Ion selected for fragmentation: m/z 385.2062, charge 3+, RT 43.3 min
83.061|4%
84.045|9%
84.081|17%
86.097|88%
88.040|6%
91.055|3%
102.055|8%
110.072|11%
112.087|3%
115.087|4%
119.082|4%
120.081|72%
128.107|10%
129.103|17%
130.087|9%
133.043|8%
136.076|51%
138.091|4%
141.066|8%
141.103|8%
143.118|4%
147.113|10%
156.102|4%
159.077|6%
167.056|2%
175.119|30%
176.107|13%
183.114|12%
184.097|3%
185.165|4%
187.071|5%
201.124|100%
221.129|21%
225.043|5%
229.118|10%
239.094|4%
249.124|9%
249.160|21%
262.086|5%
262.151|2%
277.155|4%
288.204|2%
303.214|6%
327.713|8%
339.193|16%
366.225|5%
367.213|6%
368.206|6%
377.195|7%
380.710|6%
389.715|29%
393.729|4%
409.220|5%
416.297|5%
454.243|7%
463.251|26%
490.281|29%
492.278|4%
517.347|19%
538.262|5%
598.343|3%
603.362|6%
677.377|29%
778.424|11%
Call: DLFTC[Carbamidomethyl]TIKR [near certain, 99%]
Modified residues: carbamidomethylation on C5; Calculated mass: 1152.5961 Da; Precursor mass error: +0.6 ppm; Share of listed intensity explained: 61%; Cleavages seen: 7 of 8; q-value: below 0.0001; Measured neutral mass: 1152.597 Da
Interpreted peaks:
- Imm-K-NH3, 84.08
- Imm-L/I, 86.10
- a1, 88.04
- Imm-R-NH3, 112.09
- Imm-F, 120.08
- Imm-C(cam), 133.04
- y1, 175.12
- a2, 201.12
- int FT-CO, 221.13
- b2, 229.12
- int FT, 249.12
- int TC[Carbamidomethyl], 262.09
- y2, 303.21
- y5++, 339.19
- y6-H2O++, 380.71
- y6++, 389.72
- y3, 416.30
- y7-H2O++, 454.24
- y7++, 463.25
- y4, 517.35
- y5, 677.38
- y6, 778.42

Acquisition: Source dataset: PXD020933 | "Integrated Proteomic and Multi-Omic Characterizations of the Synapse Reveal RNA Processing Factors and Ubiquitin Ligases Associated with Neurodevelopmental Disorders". Organisms in this study: Homo sapiens and Mus musculus. Sample details: strain: hiPSC-derived induced neurons; material: induced neurons; time: 3 weeks; extract: postsynaptic density fraction. The sample was digested using trypsin. Fragmentation by HCD; spectra measured on Q Exactive.